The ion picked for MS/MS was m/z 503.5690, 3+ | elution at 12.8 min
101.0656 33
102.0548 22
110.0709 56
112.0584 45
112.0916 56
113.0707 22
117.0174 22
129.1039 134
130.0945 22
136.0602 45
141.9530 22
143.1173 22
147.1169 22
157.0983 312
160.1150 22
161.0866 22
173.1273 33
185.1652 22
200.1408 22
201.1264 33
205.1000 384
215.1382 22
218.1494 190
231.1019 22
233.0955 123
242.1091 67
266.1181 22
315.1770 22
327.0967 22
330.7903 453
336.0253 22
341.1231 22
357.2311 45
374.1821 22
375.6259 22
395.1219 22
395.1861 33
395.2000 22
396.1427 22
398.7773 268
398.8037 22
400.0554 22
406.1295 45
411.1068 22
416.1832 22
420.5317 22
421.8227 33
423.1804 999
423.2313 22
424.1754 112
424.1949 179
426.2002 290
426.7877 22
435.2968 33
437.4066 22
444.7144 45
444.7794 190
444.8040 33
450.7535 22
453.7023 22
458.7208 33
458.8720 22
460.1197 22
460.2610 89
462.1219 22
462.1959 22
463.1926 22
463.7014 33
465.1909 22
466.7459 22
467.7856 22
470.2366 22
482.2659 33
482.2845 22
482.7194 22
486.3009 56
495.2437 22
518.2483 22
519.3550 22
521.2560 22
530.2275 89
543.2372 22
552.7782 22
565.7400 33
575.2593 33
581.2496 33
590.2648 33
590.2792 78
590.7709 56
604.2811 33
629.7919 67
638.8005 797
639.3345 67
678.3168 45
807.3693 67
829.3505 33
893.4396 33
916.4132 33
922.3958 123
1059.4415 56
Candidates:
#1 TMPGSLGHEEHDAK - 0.90
Modifications: none | Elemental formula: C62H97N19O23S | Backbone bonds with an ion: 6 of 13 | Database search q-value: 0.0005
Ion assignments:
y2	218.1494
y4	470.2366
y8	922.3958
y9++	518.2483
y11++	590.2792
y12++	638.8005
y12+++	426.2002
b2	233.0955
y1-H2O	129.1039
y2-H2O	200.1408
y2-NH3	201.1264
y2-NH3++	101.0656
y7-H2O++	424.1949
y12-H2O++	629.7919
a2	205.1000
imm(E)	102.0548
imm(H)	110.0709

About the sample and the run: The sample analysed here came from Cannabis sativa. Proteins were digested with trypsin. The spectra come from TripleTOF 6600, and fragmentation was by CID.